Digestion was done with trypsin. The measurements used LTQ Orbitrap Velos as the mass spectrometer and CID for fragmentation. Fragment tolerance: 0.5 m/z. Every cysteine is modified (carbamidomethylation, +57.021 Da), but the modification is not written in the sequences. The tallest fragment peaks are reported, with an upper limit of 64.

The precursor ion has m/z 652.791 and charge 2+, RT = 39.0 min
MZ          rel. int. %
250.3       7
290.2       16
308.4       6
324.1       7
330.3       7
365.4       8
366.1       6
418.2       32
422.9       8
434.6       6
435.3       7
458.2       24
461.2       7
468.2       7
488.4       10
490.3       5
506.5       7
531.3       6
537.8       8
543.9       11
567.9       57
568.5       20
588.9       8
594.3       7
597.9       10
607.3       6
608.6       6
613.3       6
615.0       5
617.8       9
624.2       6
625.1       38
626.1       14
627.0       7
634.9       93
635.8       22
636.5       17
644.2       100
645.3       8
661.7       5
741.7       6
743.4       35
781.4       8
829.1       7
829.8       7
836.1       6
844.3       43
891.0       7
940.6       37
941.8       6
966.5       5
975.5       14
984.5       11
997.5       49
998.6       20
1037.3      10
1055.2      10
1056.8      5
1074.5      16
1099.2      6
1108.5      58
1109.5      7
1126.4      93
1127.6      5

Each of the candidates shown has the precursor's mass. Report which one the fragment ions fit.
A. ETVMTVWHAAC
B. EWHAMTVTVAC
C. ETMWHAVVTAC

Option A. Matched b and y ions per candidate: 16 for A, 4 for B and 5 for C.

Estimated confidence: 99%
Annotation:
330.3: b3
422.9: y7^2
458.2: y4
461.2: b4
488.4: y8^2
537.8: y9^2
743.4: y6
844.3: y7
966.5: b8-H2O
975.5: y8
984.5: b8
1074.5: y9
1108.5: b10-H2O
1109.5: b10-H2O isotope
1126.4: b10
1127.6: b10 isotope